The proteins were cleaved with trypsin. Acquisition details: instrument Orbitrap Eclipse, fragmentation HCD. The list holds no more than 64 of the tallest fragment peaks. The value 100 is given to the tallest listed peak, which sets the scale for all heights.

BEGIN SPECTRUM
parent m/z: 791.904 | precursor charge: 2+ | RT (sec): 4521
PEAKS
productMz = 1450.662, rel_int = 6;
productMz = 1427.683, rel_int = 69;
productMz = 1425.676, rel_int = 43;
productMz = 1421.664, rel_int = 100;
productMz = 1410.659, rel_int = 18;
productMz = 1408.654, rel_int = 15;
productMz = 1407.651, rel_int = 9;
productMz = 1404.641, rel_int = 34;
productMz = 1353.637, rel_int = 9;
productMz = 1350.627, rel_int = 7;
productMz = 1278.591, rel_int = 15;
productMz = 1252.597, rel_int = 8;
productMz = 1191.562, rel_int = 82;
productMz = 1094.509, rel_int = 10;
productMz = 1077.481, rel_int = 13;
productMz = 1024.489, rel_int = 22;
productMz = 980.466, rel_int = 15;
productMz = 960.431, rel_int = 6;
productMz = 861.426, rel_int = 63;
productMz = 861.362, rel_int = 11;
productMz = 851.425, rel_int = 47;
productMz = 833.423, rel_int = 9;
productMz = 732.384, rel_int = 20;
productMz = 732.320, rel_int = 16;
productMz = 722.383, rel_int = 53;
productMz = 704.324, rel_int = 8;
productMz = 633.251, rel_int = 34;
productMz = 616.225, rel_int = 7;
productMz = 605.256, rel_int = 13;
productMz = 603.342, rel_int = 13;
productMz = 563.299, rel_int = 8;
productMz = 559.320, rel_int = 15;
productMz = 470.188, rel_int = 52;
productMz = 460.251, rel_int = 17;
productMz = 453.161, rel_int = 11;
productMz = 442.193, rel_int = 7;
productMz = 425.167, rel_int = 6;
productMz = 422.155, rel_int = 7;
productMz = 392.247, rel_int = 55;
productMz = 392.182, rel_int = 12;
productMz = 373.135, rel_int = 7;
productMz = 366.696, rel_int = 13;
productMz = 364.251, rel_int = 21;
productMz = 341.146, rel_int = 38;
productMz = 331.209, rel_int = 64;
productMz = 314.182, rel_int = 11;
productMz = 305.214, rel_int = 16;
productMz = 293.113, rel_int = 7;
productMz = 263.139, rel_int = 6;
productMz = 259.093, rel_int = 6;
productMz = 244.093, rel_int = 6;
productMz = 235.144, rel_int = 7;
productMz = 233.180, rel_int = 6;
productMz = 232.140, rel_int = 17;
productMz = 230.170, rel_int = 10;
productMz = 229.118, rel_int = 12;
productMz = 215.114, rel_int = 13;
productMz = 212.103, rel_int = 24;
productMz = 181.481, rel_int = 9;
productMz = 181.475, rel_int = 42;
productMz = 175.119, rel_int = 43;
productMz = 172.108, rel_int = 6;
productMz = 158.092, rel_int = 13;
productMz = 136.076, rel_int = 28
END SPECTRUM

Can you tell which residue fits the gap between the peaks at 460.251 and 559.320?
The residue mass of valine (V) is 99.068, which matches the gap of 99.069.

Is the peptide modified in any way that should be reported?
Yes, specifically a TMTpro tag on the N-terminus.

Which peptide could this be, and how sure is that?
[TMTpro]-SPNEEYVEVGR
Est. probability: 99%
Could also be: none in contention

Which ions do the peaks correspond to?
136.08: Imm-Y
158.09: y1-NH3
175.12: y1
212.10: internal-PN
215.11: y2-NH3
229.12: internal-VE
232.14: y2
235.14: internal-YV-CO
244.09: internal-NE
259.09: internal-EE
263.14: internal-YV
293.11: internal-EY
305.21: whole tag
314.18: y3-NH3
331.21: y3
341.15: internal-PNE
364.25: a1
373.14: internal-NEE
392.18: internal-EYV
392.25: b1
422.16: internal-EEY
460.25: y4
470.19: internal-PNEE
559.32: y5
603.34: b3
633.25: internal-PNEEY
722.38: y6
732.32: internal-PNEEYV
732.38: b4
851.43: y7
861.43: b5
980.47: y8
1024.49: b6
1077.48: y9-NH3
1094.51: y9
1191.56: y10
1252.60: b8

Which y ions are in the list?
y1, y2, y3, y4, y5, y6, y7, y8, y9 and y10.

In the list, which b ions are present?
b1, b3, b4, b5, b6 and b8.

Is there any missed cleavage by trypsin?
No missed cleavages.

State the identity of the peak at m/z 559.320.
Peak m/z 559.320 -> y5: the last 5 residues (VEVGR), charge 1+.